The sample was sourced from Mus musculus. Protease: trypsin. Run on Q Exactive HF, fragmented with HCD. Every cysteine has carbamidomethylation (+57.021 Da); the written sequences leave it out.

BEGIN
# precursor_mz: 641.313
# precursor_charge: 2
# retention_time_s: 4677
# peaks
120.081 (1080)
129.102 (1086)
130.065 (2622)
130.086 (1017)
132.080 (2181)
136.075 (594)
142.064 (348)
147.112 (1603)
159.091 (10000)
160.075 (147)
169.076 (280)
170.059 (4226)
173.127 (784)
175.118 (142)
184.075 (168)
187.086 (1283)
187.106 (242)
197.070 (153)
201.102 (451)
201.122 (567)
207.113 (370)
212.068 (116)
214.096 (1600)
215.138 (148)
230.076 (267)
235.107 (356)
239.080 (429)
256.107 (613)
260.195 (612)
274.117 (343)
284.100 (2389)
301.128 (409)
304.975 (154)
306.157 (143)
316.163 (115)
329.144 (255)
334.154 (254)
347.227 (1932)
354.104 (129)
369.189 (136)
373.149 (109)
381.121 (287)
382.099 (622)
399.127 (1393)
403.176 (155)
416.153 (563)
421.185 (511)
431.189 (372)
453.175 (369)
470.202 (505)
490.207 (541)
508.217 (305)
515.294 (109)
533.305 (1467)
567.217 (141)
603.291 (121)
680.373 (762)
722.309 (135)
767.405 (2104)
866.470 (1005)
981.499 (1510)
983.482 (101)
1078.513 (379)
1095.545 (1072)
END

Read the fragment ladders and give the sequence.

Precursor m/z 641.313 at 2+ works out to 1280.611 Da neutral mass.

y ions: C-terminus first, starting mass water plus a proton (19.018):
y1 147.112: +128.094 = K
y2 260.195: +113.083 = L/I
y3 347.227: +87.032 = S
y4 533.305: +186.078 = W
y5 680.373: +147.068 = F
y6 767.405: +87.032 = S
y7 866.470: +99.065 = V
y8 981.499: +115.029 = D
y9 1095.545: +114.046 = N
Taking the last y ion from MH+ leaves 186.07 = W

b ladder as read from the N-terminus, with a proton (1.007) as the base:
b2 301.128: +300.121 = maybe H + Y, or N + W; order not shown
b3 416.153: +115.025 = D

Spectrum assigned to WNDVSFWSIK (calc. 1280.619 Da). Note that the steps do not separate L from I.

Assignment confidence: confident
Ions assigned: 147.112 (y1+), 260.195 (y2+), 347.227 (y3+), 533.305 (y4+), 680.373 (y5+), 767.405 (y6+), 866.470 (y7+), 981.499 (y8+), 1095.545 (y9+), 301.128 (b2+), 416.153 (b3+), 129.102 (y1-H2O+), 130.086 (y1-NH3+), 515.294 (y4-H2O+), 1078.513 (y9-NH3+), 284.100 (b2-NH3+), 399.127 (b3-NH3+), 173.127 (internal SI-CO), 187.106 (internal VS), 201.122 (internal SI), 207.113 (internal SF-CO), 230.076 (internal ND), 235.107 (internal SF), 256.107 (internal WS-H2O), 274.117 (internal WS), 306.157 (internal FW-CO), 329.144 (internal NDV), 334.154 (internal FW), 403.176 (internal SFW-H2O), 421.185 (internal SFW), 508.217 (internal SFWS), 120.081 (immonium F), 159.091 (immonium W)